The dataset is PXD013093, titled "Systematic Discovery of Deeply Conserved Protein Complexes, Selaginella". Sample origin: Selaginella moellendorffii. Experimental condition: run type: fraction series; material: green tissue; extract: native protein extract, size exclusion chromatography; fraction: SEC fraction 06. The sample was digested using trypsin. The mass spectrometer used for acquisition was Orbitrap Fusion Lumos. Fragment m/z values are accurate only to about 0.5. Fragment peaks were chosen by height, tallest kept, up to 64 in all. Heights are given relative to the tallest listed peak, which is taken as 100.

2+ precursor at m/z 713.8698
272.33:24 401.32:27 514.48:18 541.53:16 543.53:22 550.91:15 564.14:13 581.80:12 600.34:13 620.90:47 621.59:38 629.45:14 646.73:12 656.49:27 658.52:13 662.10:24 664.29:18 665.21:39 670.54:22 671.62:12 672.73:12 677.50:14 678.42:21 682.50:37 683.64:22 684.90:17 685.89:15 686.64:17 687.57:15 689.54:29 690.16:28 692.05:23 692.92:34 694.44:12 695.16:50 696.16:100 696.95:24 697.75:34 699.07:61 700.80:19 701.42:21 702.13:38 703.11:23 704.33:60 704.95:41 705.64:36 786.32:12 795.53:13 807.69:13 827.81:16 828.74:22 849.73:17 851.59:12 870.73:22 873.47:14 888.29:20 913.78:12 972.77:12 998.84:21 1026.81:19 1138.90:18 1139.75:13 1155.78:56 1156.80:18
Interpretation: SVLEQNNQLEPR
Estimated confidence: 0.99
Modified residues: none
Formula: C59H99N19O22
Calculated mass: 1425.7212 Da
Bond coverage: 7 of 11
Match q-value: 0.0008
From protein: Pre-mRNA-splicing factor 38 (SELMODRAFT_404193, D8QUJ9)
Observed mass: 1425.725 Da
Fragment assignments: {"272.33": "y2+ or a3+", "401.32": "y3+", "514.48": "y4+", "620.90": "y10++", "670.54": "y11++", "704.95": "precursor-H2O++", "870.73": "y7+", "913.78": "b8+", "998.84": "y8+", "1026.81": "b9+", "1155.78": "b10+", "1156.80": "b10+ isotope"}